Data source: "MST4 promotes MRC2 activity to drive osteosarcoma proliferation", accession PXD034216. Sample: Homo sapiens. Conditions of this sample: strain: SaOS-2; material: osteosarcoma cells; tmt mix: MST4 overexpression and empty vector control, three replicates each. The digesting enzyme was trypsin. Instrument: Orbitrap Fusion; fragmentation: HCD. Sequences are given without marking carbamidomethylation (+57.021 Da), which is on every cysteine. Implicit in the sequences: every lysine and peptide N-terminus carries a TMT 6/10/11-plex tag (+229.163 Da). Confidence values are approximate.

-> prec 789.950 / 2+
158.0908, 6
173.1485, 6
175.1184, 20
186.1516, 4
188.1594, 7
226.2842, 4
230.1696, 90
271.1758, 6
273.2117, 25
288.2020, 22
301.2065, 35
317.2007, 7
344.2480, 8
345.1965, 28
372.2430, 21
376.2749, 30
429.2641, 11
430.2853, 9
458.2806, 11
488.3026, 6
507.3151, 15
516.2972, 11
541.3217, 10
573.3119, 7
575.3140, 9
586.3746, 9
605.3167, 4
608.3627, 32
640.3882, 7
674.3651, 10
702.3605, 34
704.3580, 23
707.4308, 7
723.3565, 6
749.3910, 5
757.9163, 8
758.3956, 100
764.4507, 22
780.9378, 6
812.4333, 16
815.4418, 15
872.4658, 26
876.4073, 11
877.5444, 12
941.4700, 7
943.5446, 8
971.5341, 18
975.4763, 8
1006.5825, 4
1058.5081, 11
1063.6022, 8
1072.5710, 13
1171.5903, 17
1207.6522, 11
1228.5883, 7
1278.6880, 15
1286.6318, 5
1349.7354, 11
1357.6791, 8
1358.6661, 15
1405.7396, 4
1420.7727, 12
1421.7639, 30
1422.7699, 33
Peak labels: {"376.27": "y1 +K", "507.32": "y2 +M", "608.36": "y3 +T", "707.43": "y4 +V", "764.45": "y5 +G", "1006.58": "y7 +EL", "1063.60": "y8 +G", "1207.65": "y10 +GS", "1278.69": "y11 +A", "301.21": "b1 +A", "372.24": "b2 +A", "429.26": "b3 +G", "516.30": "b4 +S", "702.36": "b6 +GE", "815.44": "b7 +L", "872.47": "b8 +G", "971.53": "b9 +V", "273.21": "a1", "344.25": "a2", "488.30": "a4", "674.37": "a6", "943.54": "a9", "780.94": "parent-H2O 2+", "230.17": "tag ion"}
Potential peptides:
1) AAGSGELGVTMK: very high, 99%
Molecular formula: C62[13C]8H121N15[15N]2O21S; Source protein: Filamin-B (FLNB, O75369); Location: 481-492; Organism: Homo sapiens